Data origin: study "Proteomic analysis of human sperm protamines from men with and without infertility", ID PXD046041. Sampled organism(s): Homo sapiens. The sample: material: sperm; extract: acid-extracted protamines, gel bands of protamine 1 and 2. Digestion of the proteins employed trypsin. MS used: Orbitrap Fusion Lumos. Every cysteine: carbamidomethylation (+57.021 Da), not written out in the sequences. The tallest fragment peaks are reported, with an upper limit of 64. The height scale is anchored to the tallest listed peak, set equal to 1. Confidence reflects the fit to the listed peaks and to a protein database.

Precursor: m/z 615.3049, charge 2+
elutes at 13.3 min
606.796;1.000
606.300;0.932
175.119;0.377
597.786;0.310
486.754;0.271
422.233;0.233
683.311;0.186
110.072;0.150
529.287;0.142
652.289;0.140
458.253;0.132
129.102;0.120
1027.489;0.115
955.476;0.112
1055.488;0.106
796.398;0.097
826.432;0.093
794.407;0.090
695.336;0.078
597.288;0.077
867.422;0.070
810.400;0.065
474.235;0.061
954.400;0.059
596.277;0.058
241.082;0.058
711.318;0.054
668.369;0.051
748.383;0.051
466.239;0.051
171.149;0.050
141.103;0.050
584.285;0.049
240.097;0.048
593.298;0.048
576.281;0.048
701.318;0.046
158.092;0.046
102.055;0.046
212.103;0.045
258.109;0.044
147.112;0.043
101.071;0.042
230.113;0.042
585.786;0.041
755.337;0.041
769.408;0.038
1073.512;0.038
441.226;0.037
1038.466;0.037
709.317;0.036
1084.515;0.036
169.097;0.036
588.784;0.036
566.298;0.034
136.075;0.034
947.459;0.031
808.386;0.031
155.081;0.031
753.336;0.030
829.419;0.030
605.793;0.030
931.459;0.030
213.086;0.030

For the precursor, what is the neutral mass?
1228.595 Da, from (m/z − 1.00728) × 2.

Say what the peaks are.
175.119 (y1 +R) | 458.253 (y3 +PW) | 529.287 (y4 +A) | 422.233 (y7++ +GTR) | 486.754 (y8++ +E) | 258.109 (b2 +QE) | 701.318 (b6) | 1055.488 (b9 +APW) | 158.092 (y1-NH3) | 441.226 (y3-NH3) | 668.369 (y5-NH3) | 769.408 (y6-NH3) | 826.432 (y7-NH3) | 955.476 (y8-NH3) | 1084.515 (y9-NH3) | 240.097 (b2-H2O) | 241.082 (b2-NH3) | 683.311 (b6-H2O) | 755.337 (b7-NH3) | 1038.466 (b9-NH3) | 101.071 (a1) | 230.113 (a2) | 1027.489 (a9) | 606.300 (prec-H2O++) | 606.796 (prec-NH3++) | 141.103 (internal AP-CO) | 169.097 (internal AP) | 102.055 (imm. E)

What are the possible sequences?
#1 QEEGTRAPWR, very strong